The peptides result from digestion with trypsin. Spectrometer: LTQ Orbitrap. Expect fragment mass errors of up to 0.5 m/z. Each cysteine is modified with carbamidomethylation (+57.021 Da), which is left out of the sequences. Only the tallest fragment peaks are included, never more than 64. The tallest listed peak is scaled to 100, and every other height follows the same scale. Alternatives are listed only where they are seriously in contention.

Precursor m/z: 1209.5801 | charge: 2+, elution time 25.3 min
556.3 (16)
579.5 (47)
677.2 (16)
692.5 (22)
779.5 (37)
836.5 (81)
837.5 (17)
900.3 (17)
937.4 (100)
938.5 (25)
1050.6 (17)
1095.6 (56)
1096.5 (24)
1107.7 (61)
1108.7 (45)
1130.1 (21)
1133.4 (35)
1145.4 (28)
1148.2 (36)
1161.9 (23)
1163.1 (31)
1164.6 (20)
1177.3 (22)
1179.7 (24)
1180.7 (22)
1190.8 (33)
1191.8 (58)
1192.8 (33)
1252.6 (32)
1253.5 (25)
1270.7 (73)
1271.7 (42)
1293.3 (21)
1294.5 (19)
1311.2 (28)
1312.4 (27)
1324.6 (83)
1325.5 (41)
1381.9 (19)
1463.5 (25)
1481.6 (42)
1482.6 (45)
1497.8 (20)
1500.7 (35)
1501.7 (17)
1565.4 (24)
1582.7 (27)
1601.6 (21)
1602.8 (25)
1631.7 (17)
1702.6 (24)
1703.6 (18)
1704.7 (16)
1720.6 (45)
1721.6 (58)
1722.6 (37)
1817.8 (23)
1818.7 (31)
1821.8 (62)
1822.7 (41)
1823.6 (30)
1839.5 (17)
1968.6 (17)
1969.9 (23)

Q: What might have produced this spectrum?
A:
  VCELVDTTTEYGLTGSIFAADR | 0.99

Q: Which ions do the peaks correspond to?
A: 579.5 [y5] | 692.5 [y6] | 779.5 [y7] | 836.5 [y8] | 837.5 [y8 M+1] | 900.3 [b8-H2O] | 937.4 [y9] | 938.5 [y9 M+1] | 1050.6 [y10] | 1107.7 [y11] | 1108.7 [y11 M+1] | 1270.7 [y12] | 1271.7 [y12 M+1] | 1481.6 [b13] | 1482.6 [b13 M+1] | 1500.7 [y14] | 1501.7 [y14 M+1] | 1582.7 [b14] | 1601.6 [y15] | 1602.8 [y15 M+1] | 1702.6 [y16] | 1703.6 [y16 M+1] | 1817.8 [y17]

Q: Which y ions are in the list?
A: y5, y6, y7, y8, y9, y10, y11, y12, y14, y15, y16 and y17.

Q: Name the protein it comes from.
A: Multifunctional fusion protein (LEL_02904, A0A162KT18, Akanthomyces lecanii), residues 475 to 496.